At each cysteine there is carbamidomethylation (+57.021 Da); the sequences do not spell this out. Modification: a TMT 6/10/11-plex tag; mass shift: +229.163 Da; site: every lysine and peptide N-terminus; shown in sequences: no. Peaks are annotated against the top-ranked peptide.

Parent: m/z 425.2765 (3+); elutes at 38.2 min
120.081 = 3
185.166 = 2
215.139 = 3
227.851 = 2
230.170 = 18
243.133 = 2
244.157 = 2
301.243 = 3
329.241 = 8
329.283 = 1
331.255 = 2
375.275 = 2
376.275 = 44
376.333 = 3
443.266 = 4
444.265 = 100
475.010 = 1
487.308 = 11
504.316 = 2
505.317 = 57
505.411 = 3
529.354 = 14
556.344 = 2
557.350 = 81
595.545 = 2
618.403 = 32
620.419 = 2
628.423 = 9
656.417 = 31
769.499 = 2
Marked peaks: 376.28 y1 +K, 505.32 y2 +E, 618.40 y3 +L, 329.24 b1 +V, 444.27 b2 +D, 557.35 b3 +L, 656.42 b4 +V, 769.50 b5 +L, 487.31 y2-H2O, 244.16 y2-H2O++, 301.24 a1, 529.35 a3, 628.42 a4, 215.14 int(LE-CO), 243.13 int(LE), 230.17 cleaved tag
Ranked matches: {"VDLVLEK": 0.99}
Formula: C53[13C]8H106N10[15N]2O16
Theoretical neutral mass: 1272.8059 Da
Explained intensity: 93%
Backbone bonds with an ion: 6 of 6
Protein match: Ganglioside GM2 activator (GM2A, P17900)
Taxon: Homo sapiens
Precursor neutral mass: 1272.808 Da

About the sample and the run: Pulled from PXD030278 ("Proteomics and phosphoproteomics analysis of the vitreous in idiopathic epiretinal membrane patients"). Material from Homo sapiens was analysed. Experimental condition: material: vitreous humor. Protease for the digest: trypsin. Instrument: Orbitrap Exploris 480 (fragmentation by HCD).